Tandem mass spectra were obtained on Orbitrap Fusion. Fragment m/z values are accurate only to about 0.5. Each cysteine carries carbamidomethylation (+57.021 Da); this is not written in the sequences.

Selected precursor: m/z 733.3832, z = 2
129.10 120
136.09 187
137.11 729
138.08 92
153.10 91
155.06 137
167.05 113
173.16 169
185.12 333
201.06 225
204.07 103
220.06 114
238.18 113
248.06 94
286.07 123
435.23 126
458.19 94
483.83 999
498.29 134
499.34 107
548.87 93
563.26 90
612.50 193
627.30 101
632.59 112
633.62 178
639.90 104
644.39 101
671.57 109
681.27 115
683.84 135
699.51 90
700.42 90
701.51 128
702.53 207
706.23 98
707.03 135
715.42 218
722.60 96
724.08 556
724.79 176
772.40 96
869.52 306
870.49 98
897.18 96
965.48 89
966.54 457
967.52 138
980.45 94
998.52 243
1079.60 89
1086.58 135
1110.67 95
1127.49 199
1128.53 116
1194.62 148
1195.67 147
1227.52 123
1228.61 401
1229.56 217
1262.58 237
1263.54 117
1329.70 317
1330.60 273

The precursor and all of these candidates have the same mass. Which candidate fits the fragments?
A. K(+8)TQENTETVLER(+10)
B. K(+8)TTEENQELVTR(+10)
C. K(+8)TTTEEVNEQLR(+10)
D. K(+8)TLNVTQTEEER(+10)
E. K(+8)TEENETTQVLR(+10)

Choose B, K(+8)TTEENQELVTR(+10).

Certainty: 0.99
Fragment assignments:
167.05 y1-H2O
185.12 y1
238.18 b2
286.07 y2
435.23 y7++
498.29 y4
627.30 y5
724.08 prec-H2O++
869.52 y7
870.49 y7 isotope
998.52 y8
1127.49 y9
1128.53 y9 isotope
1228.61 y10
1229.56 y10 isotope
1329.70 y11
1330.60 y11 isotope